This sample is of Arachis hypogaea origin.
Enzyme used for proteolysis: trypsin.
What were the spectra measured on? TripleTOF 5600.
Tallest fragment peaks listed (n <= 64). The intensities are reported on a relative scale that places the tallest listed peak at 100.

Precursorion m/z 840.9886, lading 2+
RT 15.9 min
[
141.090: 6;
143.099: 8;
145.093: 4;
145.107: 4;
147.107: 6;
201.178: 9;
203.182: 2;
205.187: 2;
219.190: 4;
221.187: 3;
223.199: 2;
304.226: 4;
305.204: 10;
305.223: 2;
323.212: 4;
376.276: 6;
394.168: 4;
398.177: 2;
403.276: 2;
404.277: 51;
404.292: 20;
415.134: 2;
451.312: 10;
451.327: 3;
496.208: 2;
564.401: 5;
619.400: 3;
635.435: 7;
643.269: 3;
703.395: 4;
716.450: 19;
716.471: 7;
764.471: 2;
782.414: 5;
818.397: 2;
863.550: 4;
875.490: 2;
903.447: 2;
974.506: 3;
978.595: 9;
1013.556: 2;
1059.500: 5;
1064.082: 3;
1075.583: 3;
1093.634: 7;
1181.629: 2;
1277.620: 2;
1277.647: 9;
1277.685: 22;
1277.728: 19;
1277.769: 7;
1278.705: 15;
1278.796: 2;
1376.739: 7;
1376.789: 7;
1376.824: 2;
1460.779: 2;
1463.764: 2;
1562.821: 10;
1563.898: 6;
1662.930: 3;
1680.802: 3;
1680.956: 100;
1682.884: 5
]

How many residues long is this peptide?
The peptide is 10 residues long.

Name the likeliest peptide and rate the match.
(itraq8)-VPSN(deam)DVEALK(itraq8) (0.90)

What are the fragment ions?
{"451.312": "y1", "564.401": "y2", "635.435": "y3", "764.471": "y4", "863.550": "y5", "978.595": "y6", "1277.685": "y9", "404.277": "b1", "703.395": "b4", "1075.583": "y7-18", "1680.956": "precursor"}

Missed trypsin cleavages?
No site was missed.

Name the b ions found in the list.
b1 and b4.

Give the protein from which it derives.
Guanosine nucleotide diphosphate dissociation inhibitor (Ahy_A03g010704, A0A445DN92), residues 131 to 140 (other genes whose proteins hold it: 1).

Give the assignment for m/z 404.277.
The ion b1 gives the peak at m/z 404.277; it corresponds to the first residue (V), charge 1+.